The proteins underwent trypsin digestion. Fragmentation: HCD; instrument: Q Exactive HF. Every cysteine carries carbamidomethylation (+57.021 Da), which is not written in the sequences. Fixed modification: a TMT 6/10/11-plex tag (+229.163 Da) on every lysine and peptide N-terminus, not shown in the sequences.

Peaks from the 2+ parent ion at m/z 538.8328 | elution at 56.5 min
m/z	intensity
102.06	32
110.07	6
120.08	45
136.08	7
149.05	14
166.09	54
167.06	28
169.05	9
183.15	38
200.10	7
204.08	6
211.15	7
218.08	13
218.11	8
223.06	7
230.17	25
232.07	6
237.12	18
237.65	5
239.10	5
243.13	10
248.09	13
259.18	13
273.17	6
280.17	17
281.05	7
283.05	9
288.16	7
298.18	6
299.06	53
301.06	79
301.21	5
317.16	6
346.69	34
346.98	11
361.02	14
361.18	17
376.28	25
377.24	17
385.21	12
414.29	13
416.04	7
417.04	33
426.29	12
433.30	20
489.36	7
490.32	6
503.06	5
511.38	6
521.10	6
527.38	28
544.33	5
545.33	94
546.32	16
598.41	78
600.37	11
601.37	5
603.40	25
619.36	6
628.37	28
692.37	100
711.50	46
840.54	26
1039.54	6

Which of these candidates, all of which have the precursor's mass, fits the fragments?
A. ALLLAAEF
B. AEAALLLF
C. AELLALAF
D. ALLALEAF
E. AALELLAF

ALLALEAF, option D. b and y ions matched in the spectrum: 5 for A, 2 for B, 4 for C, 8 for D and 4 for E.

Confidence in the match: very high
Ions assigned: 102.06 = immonium E, 120.08 = immonium F, 166.09 = y1, 230.17 = intact tag, 237.12 = y2, 301.21 = b1, 385.21 = internal ALEA, 414.29 = b2, 527.38 = b3, 598.41 = b4, 711.50 = b5, 840.54 = b6